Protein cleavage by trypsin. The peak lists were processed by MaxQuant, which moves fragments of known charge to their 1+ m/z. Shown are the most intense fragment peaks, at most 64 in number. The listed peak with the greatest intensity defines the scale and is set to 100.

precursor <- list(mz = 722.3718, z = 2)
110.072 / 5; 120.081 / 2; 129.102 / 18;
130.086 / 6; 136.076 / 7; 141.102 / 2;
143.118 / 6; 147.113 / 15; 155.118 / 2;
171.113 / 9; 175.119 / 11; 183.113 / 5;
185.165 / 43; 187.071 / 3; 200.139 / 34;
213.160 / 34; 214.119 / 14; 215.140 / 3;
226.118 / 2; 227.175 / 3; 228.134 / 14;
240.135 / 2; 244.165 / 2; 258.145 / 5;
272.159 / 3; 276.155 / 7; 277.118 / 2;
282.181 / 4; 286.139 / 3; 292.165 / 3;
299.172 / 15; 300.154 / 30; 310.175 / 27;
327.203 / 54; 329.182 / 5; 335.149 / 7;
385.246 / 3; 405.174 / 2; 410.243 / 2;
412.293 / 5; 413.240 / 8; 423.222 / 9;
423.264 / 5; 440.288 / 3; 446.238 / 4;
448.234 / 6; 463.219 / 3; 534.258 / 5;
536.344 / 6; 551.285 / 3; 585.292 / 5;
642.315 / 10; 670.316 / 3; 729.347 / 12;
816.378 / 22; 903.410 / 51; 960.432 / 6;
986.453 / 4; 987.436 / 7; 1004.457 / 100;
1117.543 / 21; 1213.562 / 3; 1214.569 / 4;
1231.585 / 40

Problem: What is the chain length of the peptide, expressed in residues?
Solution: Length: 13 residues.

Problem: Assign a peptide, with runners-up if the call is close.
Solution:
* IVNITSSSGHLC[Carbamidomethyl]R [confident, 99%]

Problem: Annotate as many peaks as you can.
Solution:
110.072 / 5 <immonium H>; 120.081 / 2 <?>; 129.102 / 18 <?>;
130.086 / 6 <?>; 136.076 / 7 <?>; 141.102 / 2 <?>;
143.118 / 6 <?>; 147.113 / 15 <?>; 155.118 / 2 <?>;
171.113 / 9 <?>; 175.119 / 11 <y1>; 183.113 / 5 <?>;
185.165 / 43 <a2>; 187.071 / 3 <?>; 200.139 / 34 <internal NI-CO>;
213.160 / 34 <b2>; 214.119 / 14 <internal VN>; 215.140 / 3 <internal IT>;
226.118 / 2 <?>; 227.175 / 3 <?>; 228.134 / 14 <internal NI>;
240.135 / 2 <?>; 244.165 / 2 <?>; 258.145 / 5 <?>;
272.159 / 3 <?>; 276.155 / 7 <?>; 277.118 / 2 <?>;
282.181 / 4 <?>; 286.139 / 3 <?>; 292.165 / 3 <?>;
299.172 / 15 <?>; 300.154 / 30 <?>; 310.175 / 27 <b3-NH3>;
327.203 / 54 <b3>; 329.182 / 5 <internal NIT>; 335.149 / 7 <y2>;
385.246 / 3 <?>; 405.174 / 2 <?>; 410.243 / 2 <?>;
412.293 / 5 <a4>; 413.240 / 8 <?>; 423.222 / 9 <?>;
423.264 / 5 <b4-NH3>; 440.288 / 3 <b4>; 446.238 / 4 <?>;
448.234 / 6 <y3>; 463.219 / 3 <?>; 534.258 / 5 <?>;
536.344 / 6 <?>; 551.285 / 3 <?>; 585.292 / 5 <y4>;
642.315 / 10 <y5>; 670.316 / 3 <?>; 729.347 / 12 <y6>;
816.378 / 22 <y7>; 903.410 / 51 <y8>; 960.432 / 6 <?>;
986.453 / 4 <y9-H2O>; 987.436 / 7 <y9-NH3>; 1004.457 / 100 <y9>;
1117.543 / 21 <y10>; 1213.562 / 3 <?>; 1214.569 / 4 <y11-NH3>;
1231.585 / 40 <y11>

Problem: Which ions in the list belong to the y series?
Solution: y1, y2, y3, y4, y5, y6, y7, y8, y9, y10 and y11.

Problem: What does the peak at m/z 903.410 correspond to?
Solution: Ion: y8. m/z: 903.410. Corresponds to the last 8 residues (SSSGHLCR), charge 1+.

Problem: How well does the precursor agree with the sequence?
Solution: theoretical_mz=722.3723; error=-0.7 ppm.

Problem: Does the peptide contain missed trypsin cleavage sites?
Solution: Missed sites: 0.